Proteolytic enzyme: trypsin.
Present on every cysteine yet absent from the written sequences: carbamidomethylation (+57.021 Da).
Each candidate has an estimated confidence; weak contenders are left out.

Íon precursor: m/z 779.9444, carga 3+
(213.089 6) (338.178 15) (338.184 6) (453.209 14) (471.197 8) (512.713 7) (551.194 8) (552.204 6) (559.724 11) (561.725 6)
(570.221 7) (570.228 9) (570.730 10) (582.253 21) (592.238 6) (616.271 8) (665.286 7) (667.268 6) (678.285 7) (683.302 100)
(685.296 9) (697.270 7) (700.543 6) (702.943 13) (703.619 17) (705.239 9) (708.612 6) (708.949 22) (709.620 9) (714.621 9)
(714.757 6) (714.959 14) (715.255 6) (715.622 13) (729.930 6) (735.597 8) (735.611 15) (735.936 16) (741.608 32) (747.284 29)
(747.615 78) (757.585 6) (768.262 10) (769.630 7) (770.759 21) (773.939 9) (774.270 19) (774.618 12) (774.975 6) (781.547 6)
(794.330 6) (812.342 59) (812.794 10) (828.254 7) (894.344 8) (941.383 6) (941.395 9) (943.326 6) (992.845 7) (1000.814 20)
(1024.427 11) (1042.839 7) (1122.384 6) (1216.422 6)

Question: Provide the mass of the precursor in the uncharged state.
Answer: Using (m/z − 1.00728) × 3, the mass is 2336.811 Da.

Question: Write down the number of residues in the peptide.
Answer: 18 residues in total.

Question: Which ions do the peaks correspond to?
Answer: y2 (338.184) | y3 (453.209) | y4 (582.253) | y5 (683.302) | y6 (812.342) | y7 (941.383) | y7(2+) (471.197) | y8 (1122.384) | y11(2+) (705.239) | b9(2+) (551.194) | b10 (1216.422) | b13(2+) (828.254) | b16(2+) (1000.814) | y5-18 (665.286) | y6-18 (794.330) | y8-98 (1024.427) | y8-98(2+) (512.713) | y9-98(2+) (570.228) | b5-17 (616.271) | b10-98(2+) (559.724) | b12-98(2+) (714.757) | p-98(3+) (747.284) | p-18(3+) (773.939) | p-17(3+) (774.270) | y9-98(2+) iso1 (570.730) | b12-98(2+) iso1 (715.255)

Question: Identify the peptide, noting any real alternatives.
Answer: QKFNDS(+79.97)EGDDT(+79.97)EETEDYR - 99%